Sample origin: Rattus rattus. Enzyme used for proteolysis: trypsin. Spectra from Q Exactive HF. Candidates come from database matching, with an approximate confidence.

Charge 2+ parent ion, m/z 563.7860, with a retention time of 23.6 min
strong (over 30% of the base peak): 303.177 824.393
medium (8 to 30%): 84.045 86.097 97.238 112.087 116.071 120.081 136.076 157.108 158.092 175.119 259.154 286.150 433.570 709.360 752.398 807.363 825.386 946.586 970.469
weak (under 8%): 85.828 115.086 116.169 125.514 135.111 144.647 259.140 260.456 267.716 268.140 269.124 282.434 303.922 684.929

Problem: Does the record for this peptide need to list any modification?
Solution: No.

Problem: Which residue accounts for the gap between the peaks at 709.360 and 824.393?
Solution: Gap: 115.033 | Match: aspartate (D) | Residue mass: 115.027

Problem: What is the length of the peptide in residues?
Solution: 8 residues long.

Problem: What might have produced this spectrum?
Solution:
* RFLYEDQR	98%

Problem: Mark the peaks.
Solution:
- 175.12: y1
- 303.18: y2
- 970.47: y7
- 709.36: b5
- 824.39: b6
- 157.11: y1-H2O
- 158.09: y1-NH3
- 286.15: y2-NH3
- 807.36: b6-NH3
- 84.05: E-H2O immonium
- 86.10: L/I immonium
- 112.09: R-NH3 immonium
- 120.08: F immonium
- 136.08: Y immonium

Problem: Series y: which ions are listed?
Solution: y1, y2 and y7.

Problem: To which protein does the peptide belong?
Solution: Collagen type XI alpha 2 chain (Col11a2, A0ABK0M6S3, Rattus norvegicus), residues 258 to 265.

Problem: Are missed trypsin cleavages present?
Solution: It contains 1, located after R1.